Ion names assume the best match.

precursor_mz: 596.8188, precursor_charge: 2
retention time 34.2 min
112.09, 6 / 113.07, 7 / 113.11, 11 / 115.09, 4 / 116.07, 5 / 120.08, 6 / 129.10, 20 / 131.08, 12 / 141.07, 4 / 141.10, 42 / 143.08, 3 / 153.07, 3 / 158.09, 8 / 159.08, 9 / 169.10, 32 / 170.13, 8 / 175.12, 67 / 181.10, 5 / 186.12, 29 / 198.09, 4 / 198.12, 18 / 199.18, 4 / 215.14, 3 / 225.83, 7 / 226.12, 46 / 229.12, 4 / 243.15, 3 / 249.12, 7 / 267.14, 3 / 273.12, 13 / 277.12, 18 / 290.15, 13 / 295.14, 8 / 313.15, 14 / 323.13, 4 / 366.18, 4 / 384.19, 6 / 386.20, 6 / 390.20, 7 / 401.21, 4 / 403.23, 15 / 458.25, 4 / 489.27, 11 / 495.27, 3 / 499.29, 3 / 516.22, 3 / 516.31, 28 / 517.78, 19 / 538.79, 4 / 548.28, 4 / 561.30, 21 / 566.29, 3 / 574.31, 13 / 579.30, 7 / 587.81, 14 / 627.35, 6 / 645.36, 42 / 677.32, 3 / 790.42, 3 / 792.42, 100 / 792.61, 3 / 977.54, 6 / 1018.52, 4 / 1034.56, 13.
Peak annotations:
* 175.12 = y1
* 290.15 = y2
* 403.23 = y3
* 516.31 = y4
* 645.36 = y5
* 792.42 = y6
* 977.54 = y7
* 489.27 = y7(2+)
* 1034.56 = y8
* 517.78 = y8(2+)
* 561.30 = y9(2+)
* 159.08 = b2
* 401.21 = b4
* 548.28 = b5
* 677.32 = b6
* 1018.52 = b9
* 158.09 = y1-NH3
* 273.12 = y2-NH3
* 386.20 = y3-NH3
* 499.29 = y4-NH3
* 627.35 = y5-H2O
* 141.07 = b2-H2O
* 198.09 = b3-H2O
* 384.19 = b4-NH3
* 131.08 = a2
* 587.81 = prec-H2O(2+)
* 229.12 = internal-LD
* 243.15 = internal-GK[+57.0215]
* 249.12 = internal-FE-CO
* 277.12 = internal-FE
* 390.20 = internal-FEL
* 112.09 = imm R-NH3
* 120.08 = imm F
Top hit: ASGK[+57.0215]FELLDR (0.90)
Modifications: carbamidomethylation on K4 | Elemental formula: C52H85N15O17 | Theoretical neutral mass: 1191.6248 Da | Error: -1.5 ppm | Explained intensity: 60% | Bonds covered: 9 of 9 | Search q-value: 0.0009 | Precursor neutral mass: 1191.623 Da

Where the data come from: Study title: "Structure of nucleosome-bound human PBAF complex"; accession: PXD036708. Sample from Homo sapiens. Conditions of this sample: strain: Expi293F; material: purified recombinant PBAF complex bound to acetylated nucleosome; treatment: DSS cross-linking with ADP-BeF3. Peptides were produced with trypsin as the protease. Fragmentation by HCD; spectra measured on Q Exactive.